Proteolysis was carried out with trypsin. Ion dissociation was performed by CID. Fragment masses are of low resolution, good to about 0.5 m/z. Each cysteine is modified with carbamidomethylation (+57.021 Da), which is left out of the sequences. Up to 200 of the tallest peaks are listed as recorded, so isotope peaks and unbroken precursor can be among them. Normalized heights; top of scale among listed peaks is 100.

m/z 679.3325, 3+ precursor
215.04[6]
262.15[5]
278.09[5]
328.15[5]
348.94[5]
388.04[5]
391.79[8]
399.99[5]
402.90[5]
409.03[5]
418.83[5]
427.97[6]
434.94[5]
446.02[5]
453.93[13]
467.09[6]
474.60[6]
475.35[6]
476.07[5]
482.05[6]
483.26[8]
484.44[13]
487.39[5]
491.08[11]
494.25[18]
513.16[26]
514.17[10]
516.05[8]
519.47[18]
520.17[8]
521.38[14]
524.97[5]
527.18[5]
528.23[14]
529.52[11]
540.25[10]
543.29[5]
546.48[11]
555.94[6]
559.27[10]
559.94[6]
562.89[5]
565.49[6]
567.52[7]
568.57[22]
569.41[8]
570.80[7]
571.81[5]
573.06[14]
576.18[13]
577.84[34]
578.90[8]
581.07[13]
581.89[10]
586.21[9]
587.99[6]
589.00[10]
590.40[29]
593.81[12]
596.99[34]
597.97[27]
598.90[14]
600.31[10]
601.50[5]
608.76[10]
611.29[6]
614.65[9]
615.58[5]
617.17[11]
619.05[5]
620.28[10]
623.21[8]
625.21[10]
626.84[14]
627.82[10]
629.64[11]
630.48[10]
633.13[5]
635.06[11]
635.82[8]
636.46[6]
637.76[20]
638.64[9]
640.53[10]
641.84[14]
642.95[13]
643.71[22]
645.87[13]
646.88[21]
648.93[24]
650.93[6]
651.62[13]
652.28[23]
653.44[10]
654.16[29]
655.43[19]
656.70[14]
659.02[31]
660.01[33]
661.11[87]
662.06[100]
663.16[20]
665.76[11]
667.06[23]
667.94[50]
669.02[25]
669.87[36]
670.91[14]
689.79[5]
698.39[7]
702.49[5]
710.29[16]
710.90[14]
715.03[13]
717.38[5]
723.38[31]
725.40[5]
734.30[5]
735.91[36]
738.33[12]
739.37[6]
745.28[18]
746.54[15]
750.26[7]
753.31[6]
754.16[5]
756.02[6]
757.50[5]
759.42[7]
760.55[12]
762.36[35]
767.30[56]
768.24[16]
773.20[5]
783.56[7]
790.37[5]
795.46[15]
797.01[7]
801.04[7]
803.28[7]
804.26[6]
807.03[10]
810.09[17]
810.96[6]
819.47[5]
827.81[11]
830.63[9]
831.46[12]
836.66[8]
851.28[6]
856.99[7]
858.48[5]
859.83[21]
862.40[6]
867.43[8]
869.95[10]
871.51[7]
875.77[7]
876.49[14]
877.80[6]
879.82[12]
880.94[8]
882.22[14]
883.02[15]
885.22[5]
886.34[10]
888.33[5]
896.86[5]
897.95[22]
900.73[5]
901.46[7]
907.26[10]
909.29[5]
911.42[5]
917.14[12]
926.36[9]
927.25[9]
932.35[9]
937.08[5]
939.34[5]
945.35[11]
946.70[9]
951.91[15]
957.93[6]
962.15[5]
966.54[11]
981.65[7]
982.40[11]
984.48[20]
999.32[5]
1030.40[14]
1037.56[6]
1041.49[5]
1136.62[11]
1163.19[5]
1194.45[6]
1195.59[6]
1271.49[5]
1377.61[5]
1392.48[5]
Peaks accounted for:
215.04 → b2
278.09 → y2
494.25 → y4
513.16 → b5
514.17 → b5 M+1
528.23 → b11²⁺
576.18 → y11²⁺
577.84 → b12²⁺
600.31 → b6
601.50 → b6 M+1
623.21 → y5
710.29 → y6
762.36 → y15²⁺
767.30 → y7
768.24 → y7 M+1
836.66 → b17²⁺
882.22 → y8
945.35 → b19²⁺
984.48 → b10
Putative peptide: (+42.01)-ATANLSSVVVAVDGSEESMK
Conf.: 90%
PTMs: acetylation on the N-terminus
Molecular formula: C84H142N22O34S
Precursor mass error: -1.1 ppm
Backbone bonds with an ion: 14 of 19